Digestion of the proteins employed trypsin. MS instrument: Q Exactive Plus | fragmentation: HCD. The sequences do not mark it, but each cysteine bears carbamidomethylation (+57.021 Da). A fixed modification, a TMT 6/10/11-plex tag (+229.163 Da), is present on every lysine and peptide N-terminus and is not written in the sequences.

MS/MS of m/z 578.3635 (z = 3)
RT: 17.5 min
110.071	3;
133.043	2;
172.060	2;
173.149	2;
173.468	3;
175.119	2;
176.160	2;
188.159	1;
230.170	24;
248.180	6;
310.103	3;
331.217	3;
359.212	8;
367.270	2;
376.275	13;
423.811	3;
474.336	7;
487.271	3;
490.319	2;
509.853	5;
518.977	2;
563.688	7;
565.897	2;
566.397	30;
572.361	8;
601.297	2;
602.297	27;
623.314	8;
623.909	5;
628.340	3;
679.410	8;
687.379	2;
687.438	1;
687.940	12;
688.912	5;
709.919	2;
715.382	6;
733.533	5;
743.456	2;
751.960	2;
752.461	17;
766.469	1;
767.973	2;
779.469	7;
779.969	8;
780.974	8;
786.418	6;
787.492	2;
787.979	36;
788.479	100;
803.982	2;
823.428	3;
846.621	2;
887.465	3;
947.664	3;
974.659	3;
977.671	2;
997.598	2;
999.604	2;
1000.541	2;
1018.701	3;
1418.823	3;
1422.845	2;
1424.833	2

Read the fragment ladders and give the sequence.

The precursor ion at m/z 578.3635 carries charge 3+, so its neutral mass is 1732.069 Da.

y series, C-terminal end first, starting from the mass of water plus a proton (19.018):
y1 376.275: +357.257 = K(+229.16)
y2 733.533: +357.258 = K(+229.16)
y3 846.621: +113.088 = L/I
y4 947.664: +101.043 = T
y5 1018.701: +71.037 = A
From the end of the y ladder to the whole peptide (MH+): 714.37 = a gap, left open

b ladder, starting at 1.007 for a proton, read from the N-terminus:
b1 359.212: +358.205 = E with the terminal +229.16
b2 487.271: +128.059 = Q
b3 602.297: +115.026 = D
b4 715.382: +113.085 = L/I
b5 786.418: +71.036 = A
b6 887.465: +101.047 = T
b7 1000.541: +113.076 = L/I
From the last b ion to the whole peptide (MH+ - H2O): 714.52 = possibly K(+229.16) + K(+229.16)

The peptide EQDLATLKK is the match, with a theoretical mass of 1732.070 Da. The ladders do not distinguish L from I.

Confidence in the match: very high
Peak assignments:
- tag ion, 230.170
- a1, 331.217
- b1, 359.212
- y2++, 367.270
- y1, 376.275
- y3++, 423.811
- y4++, 474.336
- b2, 487.271
- y5++, 509.853
- y6++, 566.397
- precursor-H2O+++, 572.361
- b3, 602.297
- y7++, 623.909
- b8++, 679.410
- y8++, 687.940
- b4, 715.382
- y2, 733.533
- b5, 786.418
- y3, 846.621
- b6, 887.465
- y4, 947.664
- b7, 1000.541
- y5, 1018.701